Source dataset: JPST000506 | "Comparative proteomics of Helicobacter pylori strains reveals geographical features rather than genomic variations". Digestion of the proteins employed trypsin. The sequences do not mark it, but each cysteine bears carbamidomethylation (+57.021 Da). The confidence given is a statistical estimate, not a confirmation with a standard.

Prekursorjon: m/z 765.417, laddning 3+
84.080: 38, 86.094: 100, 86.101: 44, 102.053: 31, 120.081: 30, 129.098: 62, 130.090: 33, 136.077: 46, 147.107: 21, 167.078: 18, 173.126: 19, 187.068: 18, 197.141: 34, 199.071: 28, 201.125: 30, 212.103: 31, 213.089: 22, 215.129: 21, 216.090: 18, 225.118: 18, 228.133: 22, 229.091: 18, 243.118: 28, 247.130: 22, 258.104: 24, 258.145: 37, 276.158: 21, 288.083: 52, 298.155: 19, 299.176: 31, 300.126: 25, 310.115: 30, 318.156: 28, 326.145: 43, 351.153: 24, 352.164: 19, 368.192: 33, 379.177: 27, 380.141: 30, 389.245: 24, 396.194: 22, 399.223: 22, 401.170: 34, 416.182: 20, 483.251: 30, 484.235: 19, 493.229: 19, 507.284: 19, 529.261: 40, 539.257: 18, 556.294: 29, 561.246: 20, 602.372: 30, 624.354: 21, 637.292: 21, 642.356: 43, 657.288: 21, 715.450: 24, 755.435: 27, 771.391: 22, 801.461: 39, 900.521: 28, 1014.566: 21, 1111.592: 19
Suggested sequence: IKDGDLIELDAPNNALNVLEK
Estimated probability: 0.90
Alternative assignments: none in contention
PTMs: none
Calculated monoisotopic mass: 2293.2165 Da
Matched intensity: 23%
Bonds covered: 9 of 20
Taxon: Helicobacter pylori
Residues whose order the peaks leave open: I1-D5, E8-A11, N14-A15, L16-V18, E20-K21
Assigned peaks: Imm-L/I (86.094), y1-NH3 (130.090), y2-H2O (258.145), y2 (276.158), y3 (389.245), b5 (529.261), b6 (642.356), y6 (715.450), b7 (755.435), y8 (900.521), y9 (1014.566), y10 (1111.592)